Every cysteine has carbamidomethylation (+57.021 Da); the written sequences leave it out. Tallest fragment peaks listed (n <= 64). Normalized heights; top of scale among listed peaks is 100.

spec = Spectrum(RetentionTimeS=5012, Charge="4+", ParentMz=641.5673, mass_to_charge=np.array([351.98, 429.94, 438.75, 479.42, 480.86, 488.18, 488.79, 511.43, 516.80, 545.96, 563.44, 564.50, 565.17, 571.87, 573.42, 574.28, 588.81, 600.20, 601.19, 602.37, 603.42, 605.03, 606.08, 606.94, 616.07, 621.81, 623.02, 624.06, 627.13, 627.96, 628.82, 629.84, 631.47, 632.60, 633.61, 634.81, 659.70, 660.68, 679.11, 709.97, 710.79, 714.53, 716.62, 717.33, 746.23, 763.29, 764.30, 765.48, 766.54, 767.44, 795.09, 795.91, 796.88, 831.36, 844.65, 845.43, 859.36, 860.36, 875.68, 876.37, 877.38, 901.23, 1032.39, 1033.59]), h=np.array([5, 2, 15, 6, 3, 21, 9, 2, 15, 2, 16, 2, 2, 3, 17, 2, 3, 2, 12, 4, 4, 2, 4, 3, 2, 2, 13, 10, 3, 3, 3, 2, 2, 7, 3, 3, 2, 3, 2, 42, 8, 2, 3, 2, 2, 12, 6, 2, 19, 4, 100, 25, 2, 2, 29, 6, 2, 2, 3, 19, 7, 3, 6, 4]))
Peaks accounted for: 709.97 (y12++); 766.54 (y13++ +L); 795.09 (y14++ +G); 844.65 (y15++ +V); 563.44 (y15+++); 601.19 (y16+++ +L); 600.20 (b6+); 763.29 (b7+ +Y); 438.75 (b8++ +L); 488.18 (b9++ +V); 1032.39 (b10+ +G); 516.80 (b10++); 573.42 (b11++ +L); 859.36 (b8-NH3+); 876.37 (b8+ or b16++); 764.30 (b7+ isotope)
Top hit: QEAAEAYLVGLFEDTNLCAIHAK
Probability: 90%
Other contenders: none
Modified residues: only the fixed ones; Molecular formula: C113H175N29O37S; Calculated monoisotopic mass: 2562.2424 Da; Precursor error: -0.9 ppm; Explained intensity: 63%; Bonds covered: 6 of 22; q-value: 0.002; Termini: one end was not made by the enzyme; Stretches of unproven order: Q1-A6, F12-K23

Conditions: Digest: trypsin. Note that fragmentation was by CID. Expect fragment mass errors of up to 0.5 m/z.